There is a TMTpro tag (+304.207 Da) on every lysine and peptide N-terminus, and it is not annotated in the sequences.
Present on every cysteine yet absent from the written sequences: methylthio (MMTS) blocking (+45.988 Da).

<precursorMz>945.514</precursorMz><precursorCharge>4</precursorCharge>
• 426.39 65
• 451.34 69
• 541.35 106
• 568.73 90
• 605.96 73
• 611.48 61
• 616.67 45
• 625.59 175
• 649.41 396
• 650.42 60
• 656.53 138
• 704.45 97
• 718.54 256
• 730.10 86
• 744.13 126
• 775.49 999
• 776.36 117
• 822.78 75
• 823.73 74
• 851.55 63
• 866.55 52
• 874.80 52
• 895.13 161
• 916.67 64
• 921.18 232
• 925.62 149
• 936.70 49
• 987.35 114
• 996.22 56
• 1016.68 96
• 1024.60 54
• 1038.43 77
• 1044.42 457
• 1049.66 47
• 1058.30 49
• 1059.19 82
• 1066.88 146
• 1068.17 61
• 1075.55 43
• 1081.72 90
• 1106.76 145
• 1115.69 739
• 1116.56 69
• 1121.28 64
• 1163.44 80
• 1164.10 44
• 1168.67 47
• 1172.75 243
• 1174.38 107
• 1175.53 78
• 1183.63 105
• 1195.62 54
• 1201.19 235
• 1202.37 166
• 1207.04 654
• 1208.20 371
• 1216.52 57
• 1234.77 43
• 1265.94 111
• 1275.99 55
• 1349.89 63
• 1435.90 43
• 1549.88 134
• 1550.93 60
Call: NKPTSLWNPTY[+79.9663]GSWFTEKPTK
Confidence: 98%
Other possibilities: none
Chemical formula: C148[13C]28H269N32[15N]8O48P
Calculated monoisotopic mass: 3778.0278 Da
Explained intensity: 62%
Backbone bonds with an ion: 17 of 20
Protein's organism: Homo sapiens
Residues the ladder does not order: N1-K2, P3-T4, P19-T20
Interpreted peaks:
b8^2	775.49
y13^2	1115.69
b18^3	1044.42
y3	649.41
b7^2	718.54
y14^2	1172.75
b6^2	625.59
y10^2	895.13
y12^2	1066.88
y13-H2O^2	1106.76
y6^2	656.53
b8	1549.88
y13^3	744.13
y15^2	1265.94
y4^2	541.35
y11^2	1016.68
b5^2	568.73
y4	1081.72
y7^2	730.10
b13-H2O^2	1059.19
y5^2	605.96
y1	451.34
b2^2	426.39
b17^2	1349.89
b2	851.55
b13^2	1068.17
b8 M+1	1550.93
y3 M+1	650.42
b11^2	996.22
b12^2	1024.60
b10^2	874.80
b4	1049.66
b7	1435.90
b15^2	1234.77

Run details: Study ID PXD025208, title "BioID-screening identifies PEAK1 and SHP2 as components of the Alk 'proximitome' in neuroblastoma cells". organism=Homo sapiens. Experimental condition: strain: neuroblastoma cell line expressing inducible ALK-BirA*; material: cells; extract: streptavidin pull-down of biotinylated proteins. Proteins were subjected to digestion with trypsin. Acquisition details: instrument Orbitrap Fusion Lumos, fragmentation CID. MS2 resolution: low (0.5 m/z tolerance).